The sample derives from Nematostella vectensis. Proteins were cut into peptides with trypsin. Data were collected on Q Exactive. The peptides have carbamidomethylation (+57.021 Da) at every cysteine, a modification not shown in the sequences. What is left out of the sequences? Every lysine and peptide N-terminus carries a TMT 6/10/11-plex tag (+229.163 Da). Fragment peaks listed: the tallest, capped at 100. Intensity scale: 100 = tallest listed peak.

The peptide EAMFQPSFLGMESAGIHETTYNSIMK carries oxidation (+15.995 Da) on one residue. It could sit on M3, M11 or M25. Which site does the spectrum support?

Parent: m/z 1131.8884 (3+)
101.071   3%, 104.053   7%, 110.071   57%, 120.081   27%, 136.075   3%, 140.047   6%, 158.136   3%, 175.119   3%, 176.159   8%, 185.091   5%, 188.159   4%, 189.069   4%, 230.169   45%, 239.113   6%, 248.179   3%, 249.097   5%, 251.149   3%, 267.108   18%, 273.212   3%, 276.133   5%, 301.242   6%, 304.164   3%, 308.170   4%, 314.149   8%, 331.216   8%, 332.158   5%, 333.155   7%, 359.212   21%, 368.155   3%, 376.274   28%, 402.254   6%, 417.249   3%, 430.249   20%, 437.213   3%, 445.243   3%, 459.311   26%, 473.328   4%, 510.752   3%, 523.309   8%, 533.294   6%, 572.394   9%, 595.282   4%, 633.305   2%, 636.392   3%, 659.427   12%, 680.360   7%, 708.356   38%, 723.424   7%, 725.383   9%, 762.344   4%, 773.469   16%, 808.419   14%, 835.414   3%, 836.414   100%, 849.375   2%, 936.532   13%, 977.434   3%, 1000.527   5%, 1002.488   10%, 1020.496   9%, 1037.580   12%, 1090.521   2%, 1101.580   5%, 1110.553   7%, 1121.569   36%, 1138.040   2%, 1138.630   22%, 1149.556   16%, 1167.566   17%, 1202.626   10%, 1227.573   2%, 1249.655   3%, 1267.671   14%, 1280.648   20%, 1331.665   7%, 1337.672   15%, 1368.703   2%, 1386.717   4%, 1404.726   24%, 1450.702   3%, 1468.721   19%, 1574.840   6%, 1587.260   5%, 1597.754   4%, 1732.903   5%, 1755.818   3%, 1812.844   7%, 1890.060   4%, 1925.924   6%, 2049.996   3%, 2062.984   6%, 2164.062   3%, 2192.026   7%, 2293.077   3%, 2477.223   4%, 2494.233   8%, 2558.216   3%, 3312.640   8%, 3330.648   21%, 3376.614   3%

The assignment to M25 agrees with y_2+ at 523.309, y_8+ at 1202.626 and b_11+ at 1468.721, while the assignment to M11 does not. Judged by b_4+ at 708.356, b_5+ at 836.414 and b_9+ at 1280.648, the fit is to M25 and not to M3. Result: site M25, EAMFQPSFLGMESAGIHETTYNSIM(ox)K.

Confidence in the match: 0.99
Fragment matches: 376.274 y_1+ | 523.309 y_2+ | 636.392 y_3+ | 723.424 y_4+ | 1000.527 y_6+ | 1101.580 y_7+ | 1202.626 y_8+ | 1331.665 y_9+ | 2558.216 y_21+ | 359.212 b_1+ | 430.249 b_2+ | 708.356 b_4+ | 836.414 b_5+ | 1020.496 b_7+ | 1167.566 b_8+ | 1280.648 b_9+ | 1337.672 b_10+ | 1468.721 b_11+ | 1597.754 b_12+ | 1755.818 b_14+ | 1812.844 b_15+ | 1925.924 b_16+ | 2062.984 b_17+ | 2192.026 b_18+ | 2293.077 b_19+ | 459.311 y_2-CH4SO+ | 572.394 y_3-CH4SO+ | 659.427 y_4-CH4SO+ | 773.469 y_5-CH4SO+ | 936.532 y_6-CH4SO+ | 1037.580 y_7-CH4SO+ | 1138.630 y_8-CH4SO+ | 1267.671 y_9-CH4SO+ | 1404.726 y_10-CH4SO+ | 1574.840 y_12-CH4SO+ | 1732.903 y_14-CH4SO+ | 2049.996 y_17-CH4SO+ | 2494.233 y_21-CH4SO+ | 1002.488 b_7-H2O+ | 1149.556 b_8-H2O+ | 1450.702 b_11-H2O+ | 1138.040 b_19-H2O++ | 331.216 a_1+ | 402.254 a_2+ | 533.294 a_3+ | 680.360 a_4+ | 808.419 a_5+ | 1110.553 precursor-CH4SO+++ | 185.091 PS internal | 189.069 GM internal | 239.113 HE-CO internal | 249.097 HE-H2O internal | 251.149 IH internal | 267.108 HE internal | 276.133 FQ internal | 308.170 GIH internal | 314.149 PSF-H2O internal | 332.158 PSF internal | 368.155 HET internal | 437.213 GIHE internal | 445.243 PSFL internal | 633.305 PSFLGM internal | 101.071 immonium Q | 104.053 immonium M | 110.071 immonium H | 120.081 immonium F | 136.075 immonium Y | 230.169 intact tag